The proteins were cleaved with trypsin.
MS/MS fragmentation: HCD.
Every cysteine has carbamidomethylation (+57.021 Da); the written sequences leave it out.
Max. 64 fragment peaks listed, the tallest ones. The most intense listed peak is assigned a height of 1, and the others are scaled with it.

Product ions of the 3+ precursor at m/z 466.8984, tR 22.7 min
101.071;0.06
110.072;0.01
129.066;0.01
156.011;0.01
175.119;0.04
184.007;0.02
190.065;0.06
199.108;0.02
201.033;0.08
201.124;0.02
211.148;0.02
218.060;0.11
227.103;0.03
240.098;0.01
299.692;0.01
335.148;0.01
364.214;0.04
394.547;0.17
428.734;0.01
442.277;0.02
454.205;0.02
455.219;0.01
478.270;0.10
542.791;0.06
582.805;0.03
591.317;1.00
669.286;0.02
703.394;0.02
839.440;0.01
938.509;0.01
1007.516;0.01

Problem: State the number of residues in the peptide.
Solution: It contains 12 residues.

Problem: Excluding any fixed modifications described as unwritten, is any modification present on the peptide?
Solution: No, none.

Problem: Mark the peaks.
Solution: 175.119 is y1 | 190.065 is a2 | 199.108 is int PE-28 | 218.060 is b2 | 227.103 is int PE | 299.692 is y5(2+) | 364.214 is y6(2+) | 394.547 is y10(3+) | 428.734 is y7(2+) | 442.277 is y4 | 478.270 is y8(2+) | 542.791 is y9(2+) | 582.805 is y10-17(2+) | 591.317 is y10(2+) | 839.440 is y7-17 | 938.509 is y8-17

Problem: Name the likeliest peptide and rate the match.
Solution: GCPEVEERPVAR (confidence 99%)